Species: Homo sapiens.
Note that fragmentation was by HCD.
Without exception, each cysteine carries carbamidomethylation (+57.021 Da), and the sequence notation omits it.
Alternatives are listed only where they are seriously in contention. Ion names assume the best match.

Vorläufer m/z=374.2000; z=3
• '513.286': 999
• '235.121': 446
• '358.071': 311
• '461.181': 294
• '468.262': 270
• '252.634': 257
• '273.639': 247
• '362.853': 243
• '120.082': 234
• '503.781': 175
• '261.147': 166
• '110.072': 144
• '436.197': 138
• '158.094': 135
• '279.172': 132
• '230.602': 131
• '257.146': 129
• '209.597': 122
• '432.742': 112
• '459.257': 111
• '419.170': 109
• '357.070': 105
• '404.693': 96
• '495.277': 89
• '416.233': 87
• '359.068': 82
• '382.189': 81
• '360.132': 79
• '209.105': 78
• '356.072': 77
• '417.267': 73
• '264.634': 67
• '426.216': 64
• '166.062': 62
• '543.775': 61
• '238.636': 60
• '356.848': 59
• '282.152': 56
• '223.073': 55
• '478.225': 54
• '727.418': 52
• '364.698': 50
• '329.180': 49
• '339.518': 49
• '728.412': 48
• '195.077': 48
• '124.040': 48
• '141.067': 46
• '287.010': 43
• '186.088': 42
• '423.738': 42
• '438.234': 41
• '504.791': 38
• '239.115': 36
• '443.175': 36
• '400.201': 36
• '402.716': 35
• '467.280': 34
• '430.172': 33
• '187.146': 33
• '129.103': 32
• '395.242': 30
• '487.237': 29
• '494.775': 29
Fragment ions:
279.172	y2
416.233	y3
513.286	y4
257.146	y4++
727.418	y6
432.742	y7++
468.262	y8++
503.781	y9++
186.088	b2
495.277	y4-H2O
423.738	y7-H2O++
459.257	y8-H2O++
494.775	y9-H2O++
239.115	b3-H2O
158.094	a2
382.189	internal-PHF
110.072	imm H
120.082	imm F
Interpretation: NAAHTLPHFL
Confidence in the match: highly likely, 90%
Elemental formula: C52H77N15O13
Precursor mass error: -3.9 ppm
Intensity explained: 40%
Cleavages seen: 7 of 9
Protein match: Procollagen galactosyltransferase 2 (COLGALT2, Q8IYK4)
Location: 63-72
Observed mass: 1119.578 Da
Order taken from the database: T5-L6, F9-L10